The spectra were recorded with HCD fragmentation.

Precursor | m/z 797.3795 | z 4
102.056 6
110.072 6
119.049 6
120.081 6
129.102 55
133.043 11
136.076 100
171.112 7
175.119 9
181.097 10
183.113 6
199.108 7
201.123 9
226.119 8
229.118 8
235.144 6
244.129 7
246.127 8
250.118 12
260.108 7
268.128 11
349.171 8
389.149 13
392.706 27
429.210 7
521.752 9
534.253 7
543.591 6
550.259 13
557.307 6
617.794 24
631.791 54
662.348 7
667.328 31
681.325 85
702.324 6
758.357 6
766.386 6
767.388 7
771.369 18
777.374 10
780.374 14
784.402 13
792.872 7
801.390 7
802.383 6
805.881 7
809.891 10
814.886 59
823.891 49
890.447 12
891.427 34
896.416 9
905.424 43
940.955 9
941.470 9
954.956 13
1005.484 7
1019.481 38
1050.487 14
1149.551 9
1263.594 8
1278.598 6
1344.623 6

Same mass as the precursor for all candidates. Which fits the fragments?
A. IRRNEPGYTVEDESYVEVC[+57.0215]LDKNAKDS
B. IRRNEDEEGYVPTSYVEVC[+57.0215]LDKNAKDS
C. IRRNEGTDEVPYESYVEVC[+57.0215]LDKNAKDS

Select B (IRRNEDEEGYVPTSYVEVC[+57.0215]LDKNAKDS).

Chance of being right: 99%
Peak identities:
y3 349.171
y5 534.253
y6 662.348
y7 777.374
y9 1050.487
y10 1149.551
y11 1278.598
b6 784.402
b6(2+) 392.706
b8(2+) 521.752
b9(2+) 550.259
b10(2+) 631.791
b11(2+) 681.325
b13(2+) 780.374
b14(2+) 823.891
b15(2+) 905.424
b16(2+) 954.956
b17(2+) 1019.481
b7-17 896.416
b11-17 1344.623
b13-18(2+) 771.369
b14-18(2+) 814.886
precursor-18(4+) 792.872
int(PT-28) 171.112
int(PT-18) 181.097
int(PT) 199.108
int(VE-28) 201.123
int(VE) 229.118
int(DK) 244.129
int(VC[+57.0215]) 260.108
int(EVC[+57.0215]) 389.149
int(DKNA) 429.210
imm. E 102.056
imm. C(cam) 133.043
imm. Y 136.076